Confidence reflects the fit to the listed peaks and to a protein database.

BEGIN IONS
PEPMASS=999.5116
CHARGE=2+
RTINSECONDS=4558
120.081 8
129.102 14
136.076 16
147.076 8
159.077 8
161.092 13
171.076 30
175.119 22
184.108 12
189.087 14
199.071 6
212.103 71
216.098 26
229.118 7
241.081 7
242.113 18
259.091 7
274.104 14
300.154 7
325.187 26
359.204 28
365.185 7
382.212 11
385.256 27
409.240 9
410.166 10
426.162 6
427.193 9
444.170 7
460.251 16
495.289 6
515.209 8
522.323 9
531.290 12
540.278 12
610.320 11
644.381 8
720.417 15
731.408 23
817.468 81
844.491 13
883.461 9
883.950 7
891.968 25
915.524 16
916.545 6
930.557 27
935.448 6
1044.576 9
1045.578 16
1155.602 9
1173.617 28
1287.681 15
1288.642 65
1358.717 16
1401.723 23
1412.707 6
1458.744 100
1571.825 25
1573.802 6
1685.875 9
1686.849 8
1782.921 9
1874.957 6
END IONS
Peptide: TNPNLGLDT(fo)EALSLATPSR (highly likely)
Mods: formylation on T9
Error: +1.0 ppm
Intensity explained: 60%
Bond coverage: 16 of 18
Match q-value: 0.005
Order not shown by the fragments: T1-N2, P17-S18
Labelled peaks: 1458.744 (y14), 212.103 (internal NP), 1288.642 (y12), 359.204 (y3), 1173.617 (y11), 325.187 (internal PNL), 216.098 (b2), 891.968 (y17(2+)), 1571.825 (y15), 731.408 (y7), 1401.723 (y13), 175.119 (y1), 915.524 (y9), 460.251 (y4), 844.491 (y8), 184.108 (internal NP-28), 531.290 (y5), 540.278 (b5), 610.320 (internal PNLGLD), 382.212 (internal PNLG), 410.166 (b4-17), 1044.576 (y10), 1782.921 (y17), 883.461 (y17-17(2+)), 1685.875 (y16), 1155.602 (y11-18), 427.193 (b4), 644.381 (y6), 259.091 (internal T(fo)E), 241.081 (internal T(fo)E-18), 229.118 (internal LD), 495.289 (internal PNLGL), 199.071 (b2-17)

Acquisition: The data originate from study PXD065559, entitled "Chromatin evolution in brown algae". The study surveys histone post-translational modifications across brown algae and an outgroup to trace chromatin evolution. Histones from fertile gametophytes of several species were profiled by mass spectrometry to identify modifications, alongside ChIP-seq and RNA-seq. Sample details: organism: Undaria pinnatifida; medium: Provasoli enriched seawater; extract: acid-extracted histones, in-gel trypsin digest; method: Orbitrap Astral, data-dependent acquisition. The digestion used trypsin. Peptide fragmentation: HCD.